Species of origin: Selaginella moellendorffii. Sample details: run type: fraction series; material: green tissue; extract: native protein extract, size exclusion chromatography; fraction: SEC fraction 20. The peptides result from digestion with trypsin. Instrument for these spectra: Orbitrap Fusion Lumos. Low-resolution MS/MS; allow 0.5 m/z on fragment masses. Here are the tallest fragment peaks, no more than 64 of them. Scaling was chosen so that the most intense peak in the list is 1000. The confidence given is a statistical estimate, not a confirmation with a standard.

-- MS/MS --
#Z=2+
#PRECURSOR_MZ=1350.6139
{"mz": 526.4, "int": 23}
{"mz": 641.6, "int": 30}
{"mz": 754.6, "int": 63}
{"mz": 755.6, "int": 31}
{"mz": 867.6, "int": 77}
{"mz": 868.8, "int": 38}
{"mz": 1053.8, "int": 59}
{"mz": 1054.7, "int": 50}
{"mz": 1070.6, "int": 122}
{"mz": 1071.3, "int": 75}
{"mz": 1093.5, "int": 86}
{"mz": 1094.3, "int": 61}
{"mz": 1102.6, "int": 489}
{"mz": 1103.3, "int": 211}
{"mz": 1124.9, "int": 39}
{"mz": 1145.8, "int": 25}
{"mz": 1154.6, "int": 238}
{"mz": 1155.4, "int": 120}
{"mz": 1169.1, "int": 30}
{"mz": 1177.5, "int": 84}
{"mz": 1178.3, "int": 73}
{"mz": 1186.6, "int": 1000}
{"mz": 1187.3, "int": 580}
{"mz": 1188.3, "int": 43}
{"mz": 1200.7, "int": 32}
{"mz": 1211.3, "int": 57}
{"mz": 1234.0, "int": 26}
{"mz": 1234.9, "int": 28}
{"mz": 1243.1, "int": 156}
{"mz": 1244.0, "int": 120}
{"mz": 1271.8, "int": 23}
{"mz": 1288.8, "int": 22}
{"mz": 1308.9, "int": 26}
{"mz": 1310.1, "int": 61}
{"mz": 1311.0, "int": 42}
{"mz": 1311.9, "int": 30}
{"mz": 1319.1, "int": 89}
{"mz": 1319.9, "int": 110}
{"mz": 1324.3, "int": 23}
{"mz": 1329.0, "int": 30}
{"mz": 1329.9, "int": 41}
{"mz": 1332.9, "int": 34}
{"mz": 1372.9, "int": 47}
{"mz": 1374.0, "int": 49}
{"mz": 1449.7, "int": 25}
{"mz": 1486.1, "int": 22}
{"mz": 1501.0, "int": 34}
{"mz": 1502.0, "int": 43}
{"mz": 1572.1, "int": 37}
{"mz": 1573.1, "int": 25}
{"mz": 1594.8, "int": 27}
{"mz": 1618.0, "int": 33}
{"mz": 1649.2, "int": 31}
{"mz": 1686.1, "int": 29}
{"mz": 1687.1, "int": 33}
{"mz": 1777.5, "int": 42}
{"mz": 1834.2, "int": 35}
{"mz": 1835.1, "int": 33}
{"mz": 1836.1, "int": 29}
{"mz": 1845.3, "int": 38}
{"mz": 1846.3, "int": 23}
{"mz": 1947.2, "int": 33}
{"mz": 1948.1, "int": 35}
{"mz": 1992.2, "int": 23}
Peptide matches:
1. TDIPAPDM[Oxidation]GTNAQTM[Oxidation]AWILDEYSK	0.90
Modifications: oxidation on M8 and oxidation on M15; Formula: C116H178N28O42S2; Calculated mass: 2699.2095 Da; Error: +1.4 ppm; Backbone bonds with an ion: 11 of 23; Neutral mass: 2699.213 Da; Residues whose order the peaks leave open: T1-T10, E21-K24
Ion assignments: y(4) 526.4 | y(5) 641.6 | y(6) 754.6 | y(6) M+1 755.6 | y(7) 867.6 | y(7) M+1 868.8 | y(8) 1053.8 | y(8) M+1 1054.7 | y(9) 1124.9 | y(21)-H2O++ 1177.5 | b(12) 1200.7 | y(10) 1271.8 | y(11) 1372.9 | y(11) M+1 1374.0 | y(12) 1501.0 | y(13) 1572.1 | y(13) M+1 1573.1 | y(14) 1686.1 | y(14) M+1 1687.1 | b(18) 1947.2 | b(18) M+1 1948.1